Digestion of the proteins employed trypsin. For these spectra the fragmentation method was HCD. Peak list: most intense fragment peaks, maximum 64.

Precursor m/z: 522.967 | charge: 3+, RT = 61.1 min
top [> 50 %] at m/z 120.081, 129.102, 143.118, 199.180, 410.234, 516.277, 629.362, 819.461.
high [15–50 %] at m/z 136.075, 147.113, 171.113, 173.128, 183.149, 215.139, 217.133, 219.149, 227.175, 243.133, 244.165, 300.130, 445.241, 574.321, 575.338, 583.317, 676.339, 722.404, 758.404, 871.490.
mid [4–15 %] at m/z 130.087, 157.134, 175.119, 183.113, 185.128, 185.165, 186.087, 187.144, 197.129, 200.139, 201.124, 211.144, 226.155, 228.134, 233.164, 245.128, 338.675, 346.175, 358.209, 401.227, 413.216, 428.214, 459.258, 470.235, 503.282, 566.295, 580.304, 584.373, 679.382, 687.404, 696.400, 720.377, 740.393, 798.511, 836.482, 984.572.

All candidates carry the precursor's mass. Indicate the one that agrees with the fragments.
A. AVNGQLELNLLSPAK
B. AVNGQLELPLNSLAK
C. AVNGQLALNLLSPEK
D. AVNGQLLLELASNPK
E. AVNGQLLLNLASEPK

D
Matched fragment ions of the b and y series: 5 for A, 5 for B, 5 for C, 13 for D and 9 for E.

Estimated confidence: near certain, 99%
Explained peaks:
ion	m/z
y1-H2O	129.102
y1-NH3	130.087
a2	143.118
y1	147.113
b2	171.113
y2-H2O	226.155
y2	244.165
int NGQ	300.130
y3	358.209
int NGQL	413.216
y4-NH3	428.214
y4	445.241
b5	470.235
y5	516.277
b6-NH3	566.295
b6	583.317
y6	629.362
b7-NH3	679.382
b7	696.400
y7-H2O	740.393
y7	758.404
y8	871.490
y9	984.572